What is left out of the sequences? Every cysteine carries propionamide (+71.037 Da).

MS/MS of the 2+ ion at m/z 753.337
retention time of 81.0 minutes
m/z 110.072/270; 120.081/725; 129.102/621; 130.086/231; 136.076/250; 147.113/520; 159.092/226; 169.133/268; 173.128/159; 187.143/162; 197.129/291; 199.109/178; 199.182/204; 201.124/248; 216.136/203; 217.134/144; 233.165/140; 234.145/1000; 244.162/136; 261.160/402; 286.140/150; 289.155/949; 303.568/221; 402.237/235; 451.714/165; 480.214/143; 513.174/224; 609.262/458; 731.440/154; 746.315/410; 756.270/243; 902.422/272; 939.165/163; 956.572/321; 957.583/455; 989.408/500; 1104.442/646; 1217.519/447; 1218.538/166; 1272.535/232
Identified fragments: 147.11 (y(1) +K), 234.15 (y(2) +S), 480.21 (y(4) +MD), 746.32 (y(6) +HE), 989.41 (y(8) +GW), 1104.44 (y(9) +D), 1217.52 (y(10) +L), 289.16 (b(2) +(+27.99)-FI), 402.24 (b(3) +L), 1272.54 (b(10)), 129.10 (y(1)-H2O), 130.09 (y(1)-NH3), 216.14 (y(2)-H2O), 261.16 (a(2)), 286.14 (int LDG), 513.17 (int HEMD), 110.07 (Imm-H), 120.08 (Imm-F), 159.09 (Imm-W)
Peptide matches: {"(+27.99)-FILDGWHEMDSK": 0.80}
Neutral mass: 1504.659 Da

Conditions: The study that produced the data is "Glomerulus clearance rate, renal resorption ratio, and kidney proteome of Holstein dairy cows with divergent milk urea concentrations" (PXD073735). The analysed material came from Bos taurus. Conditions of this sample: strain: German Holstein; material: kidney cortex and medulla; medium: total mixed ration, 15% crude protein. Protease: trypsin. The peptides were measured on Q Exactive HF.